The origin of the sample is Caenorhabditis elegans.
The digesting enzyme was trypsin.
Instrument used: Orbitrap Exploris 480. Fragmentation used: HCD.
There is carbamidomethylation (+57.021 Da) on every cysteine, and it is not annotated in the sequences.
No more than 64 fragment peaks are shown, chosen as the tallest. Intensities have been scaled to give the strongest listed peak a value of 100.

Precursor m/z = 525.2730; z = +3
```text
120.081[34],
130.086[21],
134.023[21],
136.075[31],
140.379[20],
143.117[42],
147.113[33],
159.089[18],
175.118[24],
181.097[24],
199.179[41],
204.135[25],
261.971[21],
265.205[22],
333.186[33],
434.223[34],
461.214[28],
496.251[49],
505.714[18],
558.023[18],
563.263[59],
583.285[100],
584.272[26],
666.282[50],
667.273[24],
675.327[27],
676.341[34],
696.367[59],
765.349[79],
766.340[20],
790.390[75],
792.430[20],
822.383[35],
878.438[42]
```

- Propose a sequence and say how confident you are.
  SGHPTADVLLSYASR
Assignment confidence: 99%

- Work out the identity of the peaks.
  583.285 y5, 765.349 b8, 696.367 y6, 666.282 b7, 496.251 y4, 878.438 b9, 333.186 y3, 136.075 imm Y, 175.118 y1, 792.430 y7-NH3

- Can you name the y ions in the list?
  y1, y3, y4, y5 and y6.

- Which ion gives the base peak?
  m/z 583.285 is labelled y5, which refers to the last 5 residues (SYASR), charge 1+.